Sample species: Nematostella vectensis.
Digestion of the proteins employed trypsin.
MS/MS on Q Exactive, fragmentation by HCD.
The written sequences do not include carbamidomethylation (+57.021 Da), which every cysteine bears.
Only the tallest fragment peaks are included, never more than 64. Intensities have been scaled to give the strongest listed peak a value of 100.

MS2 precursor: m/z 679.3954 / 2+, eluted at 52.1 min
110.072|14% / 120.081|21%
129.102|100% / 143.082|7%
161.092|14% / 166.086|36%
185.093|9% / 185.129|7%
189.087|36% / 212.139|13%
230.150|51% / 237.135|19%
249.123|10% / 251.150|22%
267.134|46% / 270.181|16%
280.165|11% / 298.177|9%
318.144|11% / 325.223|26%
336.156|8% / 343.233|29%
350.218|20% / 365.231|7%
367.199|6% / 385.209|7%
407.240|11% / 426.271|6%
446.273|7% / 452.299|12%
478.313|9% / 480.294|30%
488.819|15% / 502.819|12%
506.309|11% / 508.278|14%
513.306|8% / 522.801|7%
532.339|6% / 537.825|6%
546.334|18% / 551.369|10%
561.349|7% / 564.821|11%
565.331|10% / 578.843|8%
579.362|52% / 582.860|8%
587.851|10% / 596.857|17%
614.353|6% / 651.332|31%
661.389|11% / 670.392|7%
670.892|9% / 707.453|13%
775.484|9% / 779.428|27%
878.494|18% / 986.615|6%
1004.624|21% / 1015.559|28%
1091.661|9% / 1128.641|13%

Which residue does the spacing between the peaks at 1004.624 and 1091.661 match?
Observed difference: 87.037. Matching residue: serine (S). Residue mass: 87.032.

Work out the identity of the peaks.
H immonium 110.072
F immonium 120.081
internal ST-28 161.092
y(1) 166.086
internal PS 185.093
internal ST 189.087
b(2)-18 212.139
b(2) 230.150
internal HV 237.135
y(2)-18 249.123
internal LH 251.150
y(2) 267.134
internal PSI-18 280.165
internal PSI 298.177
b(3)-18 325.223
y(3)-18 336.156
b(3) 343.233
internal LHV 350.218
internal HVK 365.231
internal PSIS 385.209
internal KPSI 426.271
b(8)^2 446.273
a(4) 452.299
internal KLHV 478.313
b(4) 480.294
b(9)^2 502.819
y(9)^2 508.278
b(10)-17^2 537.825
b(10)^2 546.334
a(5) 551.369
b(5)-18 561.349
y(10)^2 564.821
b(5) 579.362
b(11)-18^2 587.851
b(11)^2 596.857
y(6) 651.332
precursor-18^2 670.392
precursor-17^2 670.892
b(6) 707.453
y(7) 779.428
y(8) 878.494
b(9)-18 986.615
b(9) 1004.624
y(9) 1015.559
b(10) 1091.661
y(10) 1128.641

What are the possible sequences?
1. TKLHVKPSISTF	0.99

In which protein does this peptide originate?
Vitellogenin (NEMVEDRAFT_v1g205229, A7S177), residues 954 to 965.

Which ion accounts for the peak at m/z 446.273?
The ion b(8)^2 gives the peak at m/z 446.273; it corresponds to the first 8 residues (TKLHVKPS), charge 2+.

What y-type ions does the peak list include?
y1, y2, y6, y7, y8, y9 and y10.